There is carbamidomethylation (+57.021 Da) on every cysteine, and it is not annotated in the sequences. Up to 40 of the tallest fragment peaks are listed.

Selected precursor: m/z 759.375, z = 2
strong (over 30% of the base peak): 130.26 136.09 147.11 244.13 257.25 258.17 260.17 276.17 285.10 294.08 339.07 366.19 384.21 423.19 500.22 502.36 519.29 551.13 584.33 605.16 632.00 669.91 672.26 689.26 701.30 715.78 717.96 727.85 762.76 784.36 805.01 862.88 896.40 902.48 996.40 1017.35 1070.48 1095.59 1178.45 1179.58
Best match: HFVYM[+15.9949]SSAGVYLK
Reliability: 99%
Modifications: oxidation on M5
Theoretical neutral mass: 1516.7384 Da
Source protein: UDP-glucose 4-epimerase (Tery_4630, Q10VX2)
Species: Trichodesmium erythraeum
Precursor neutral mass: 1516.735 Da
Order not fixed by the main ion series: H1-F2, Y4-G9
Fragment annotation: 147.11: y1, 260.17: y2, 423.19: y3, 285.10: b2, 384.21: b3, 996.40: b9, 1095.59: b10, 366.19: b3-H2O, 257.25: a2, 519.29: a4, 136.09: imm. Y

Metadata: Biological source: Trichodesmium erythraeum IMS101. Conditions of this sample: strain: IMS101. The peptides come from proteins digested with trypsin. Source instrument: Orbitrap Fusion. Fragment tolerance: 0.5 m/z.